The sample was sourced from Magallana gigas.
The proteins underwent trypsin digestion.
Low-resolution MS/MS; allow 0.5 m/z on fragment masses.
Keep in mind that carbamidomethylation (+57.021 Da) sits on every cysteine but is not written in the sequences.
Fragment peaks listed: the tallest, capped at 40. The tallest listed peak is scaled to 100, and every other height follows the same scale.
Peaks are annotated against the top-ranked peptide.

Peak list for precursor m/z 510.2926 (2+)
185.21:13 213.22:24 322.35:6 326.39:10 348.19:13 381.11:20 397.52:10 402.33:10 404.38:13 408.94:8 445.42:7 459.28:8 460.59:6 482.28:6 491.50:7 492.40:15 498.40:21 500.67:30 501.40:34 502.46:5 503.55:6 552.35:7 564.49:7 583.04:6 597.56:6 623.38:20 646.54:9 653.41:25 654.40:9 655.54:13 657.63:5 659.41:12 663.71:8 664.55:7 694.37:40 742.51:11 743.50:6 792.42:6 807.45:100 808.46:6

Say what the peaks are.
552.35: y4
623.38: y5 +A
694.37: y6 +A
807.45: y7 +I
404.38: y7²⁺
213.22: b2 +VL
326.39: b3 +I
597.56: b6 +AAE
185.21: a2
501.40: precursor-H2O²⁺
808.46: y7 M+1

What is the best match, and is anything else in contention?
1. VLIAAEEFK (confidence 99%)

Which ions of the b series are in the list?
b2, b3 and b6.

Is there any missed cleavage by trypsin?
No missed cleavages.

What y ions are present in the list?
y4, y5, y6 and y7.

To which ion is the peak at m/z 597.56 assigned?
That peak, m/z 597.56, is b6: the first 6 residues (VLIAAE), charge 1+.